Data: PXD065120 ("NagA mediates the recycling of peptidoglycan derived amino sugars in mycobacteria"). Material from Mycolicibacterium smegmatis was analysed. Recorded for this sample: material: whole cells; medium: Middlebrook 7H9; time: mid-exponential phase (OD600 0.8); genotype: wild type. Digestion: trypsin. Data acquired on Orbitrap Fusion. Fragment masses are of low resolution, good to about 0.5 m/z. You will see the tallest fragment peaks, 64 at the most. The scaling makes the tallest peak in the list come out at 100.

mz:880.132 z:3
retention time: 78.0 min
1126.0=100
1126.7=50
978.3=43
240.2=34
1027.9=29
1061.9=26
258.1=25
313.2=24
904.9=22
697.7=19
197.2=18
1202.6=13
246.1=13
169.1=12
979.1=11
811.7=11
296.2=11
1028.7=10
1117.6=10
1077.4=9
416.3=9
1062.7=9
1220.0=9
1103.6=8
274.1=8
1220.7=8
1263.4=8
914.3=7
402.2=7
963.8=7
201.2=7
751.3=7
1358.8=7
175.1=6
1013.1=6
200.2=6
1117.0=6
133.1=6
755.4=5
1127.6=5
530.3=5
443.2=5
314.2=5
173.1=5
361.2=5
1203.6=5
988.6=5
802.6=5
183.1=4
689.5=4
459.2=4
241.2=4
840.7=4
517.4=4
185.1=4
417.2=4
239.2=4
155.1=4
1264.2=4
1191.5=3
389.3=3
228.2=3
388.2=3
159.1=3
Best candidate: LSGMPVVFWLDTERPHEVELRK (0.99)
Modifications: none
Calculated monoisotopic mass: 2637.3737 Da
Bonds covered: 11 of 21
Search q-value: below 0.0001
Measured neutral mass: 2637.374 Da
Stretches of unproven order: L10-D11, T12-E19, L20-K22
Fragment matches: 159.1 [imm W], 173.1 [a2], 183.1 [b2-18], 201.2 [b2], 240.2 [b3-18], 258.1 [b3], 361.2 [a4], 389.3 [b4], 416.3 [y3], 697.7 [y11^2+], 811.7 [y13^2+], 904.9 [y14^2+], 978.3 [y15^2+], 1027.9 [y16^2+], 1077.4 [y17^2+], 1126.0 [y18^2+], 1220.0 [y20^2+], 1263.4 [y21^2+]